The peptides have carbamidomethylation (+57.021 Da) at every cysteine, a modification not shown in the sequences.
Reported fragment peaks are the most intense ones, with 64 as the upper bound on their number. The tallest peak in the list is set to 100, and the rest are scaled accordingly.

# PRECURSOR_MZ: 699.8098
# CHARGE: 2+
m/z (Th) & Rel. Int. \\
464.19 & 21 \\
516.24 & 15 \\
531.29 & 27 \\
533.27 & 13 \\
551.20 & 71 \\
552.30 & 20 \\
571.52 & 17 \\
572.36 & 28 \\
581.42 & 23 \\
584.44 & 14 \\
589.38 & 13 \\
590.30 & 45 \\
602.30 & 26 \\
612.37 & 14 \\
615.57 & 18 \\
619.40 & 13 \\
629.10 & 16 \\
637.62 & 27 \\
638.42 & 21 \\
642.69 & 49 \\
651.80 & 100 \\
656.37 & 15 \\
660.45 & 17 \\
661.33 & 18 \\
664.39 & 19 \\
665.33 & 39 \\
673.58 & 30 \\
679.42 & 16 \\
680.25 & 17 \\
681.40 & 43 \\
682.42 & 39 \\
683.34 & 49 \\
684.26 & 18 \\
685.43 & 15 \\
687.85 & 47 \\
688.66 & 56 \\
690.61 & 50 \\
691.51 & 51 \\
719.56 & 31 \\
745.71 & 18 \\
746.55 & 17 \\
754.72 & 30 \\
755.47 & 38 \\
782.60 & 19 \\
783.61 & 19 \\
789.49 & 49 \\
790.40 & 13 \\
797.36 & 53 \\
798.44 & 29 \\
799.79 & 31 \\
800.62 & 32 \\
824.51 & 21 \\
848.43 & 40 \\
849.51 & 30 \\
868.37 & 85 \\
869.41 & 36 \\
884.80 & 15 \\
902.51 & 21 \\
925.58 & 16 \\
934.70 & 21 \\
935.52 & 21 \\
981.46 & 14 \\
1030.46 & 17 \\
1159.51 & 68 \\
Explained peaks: 464.19 y(3), 531.29 b(5), 533.27 y(4)-H2O, 551.20 y(4), 552.30 y(4) 13C, 571.52 y(9) 2+, 602.30 b(6), 664.39 y(11) 2+, 680.25 y(5)-H2O, 683.34 b(7)-H2O, 684.26 b(7)-H2O 13C, 690.61 prec-H2O 2+, 797.36 y(6), 798.44 y(6) 13C, 848.43 b(8), 868.37 y(7), 869.41 y(7) 13C, 981.46 y(8)
ID: AGECIAVFSCER
Assignment confidence: confident
Competing matches: n/a
Modified residues: only the fixed ones
Share of listed intensity explained: 32%
Cleavages seen: 7 of 11
Residues the ladder does not order: G2-E3, V7-F8, C10-R12

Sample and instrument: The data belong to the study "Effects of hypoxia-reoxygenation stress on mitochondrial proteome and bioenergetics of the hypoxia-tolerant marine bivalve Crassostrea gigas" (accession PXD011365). Derived from Magallana gigas. The sample: material: gill mitochondria; extract: phosphoprotein-enriched mitochondrial proteins. Peptides were produced with trypsin as the protease. MS2 resolution: low (0.5 m/z tolerance).